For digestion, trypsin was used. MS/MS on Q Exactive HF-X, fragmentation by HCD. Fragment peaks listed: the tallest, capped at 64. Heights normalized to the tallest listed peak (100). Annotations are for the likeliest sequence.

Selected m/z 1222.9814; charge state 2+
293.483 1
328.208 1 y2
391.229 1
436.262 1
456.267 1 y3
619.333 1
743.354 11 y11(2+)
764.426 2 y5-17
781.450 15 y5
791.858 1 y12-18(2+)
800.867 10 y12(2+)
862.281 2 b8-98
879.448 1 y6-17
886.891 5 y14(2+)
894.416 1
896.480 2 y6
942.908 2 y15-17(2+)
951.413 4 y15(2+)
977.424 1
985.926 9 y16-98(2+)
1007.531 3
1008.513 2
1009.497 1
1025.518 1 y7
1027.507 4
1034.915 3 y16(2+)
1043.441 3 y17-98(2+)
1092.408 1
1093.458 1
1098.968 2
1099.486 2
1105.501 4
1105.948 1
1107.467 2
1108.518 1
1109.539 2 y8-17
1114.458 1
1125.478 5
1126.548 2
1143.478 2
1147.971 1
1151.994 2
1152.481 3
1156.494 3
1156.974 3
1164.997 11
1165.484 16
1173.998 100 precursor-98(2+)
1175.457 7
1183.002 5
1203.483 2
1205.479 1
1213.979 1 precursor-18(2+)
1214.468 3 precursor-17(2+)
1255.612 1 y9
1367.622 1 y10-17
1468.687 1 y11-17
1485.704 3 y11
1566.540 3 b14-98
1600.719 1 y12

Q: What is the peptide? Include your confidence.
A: FNDS(ph)EGDDTEETEDYR(+6)QFR(+6), near certain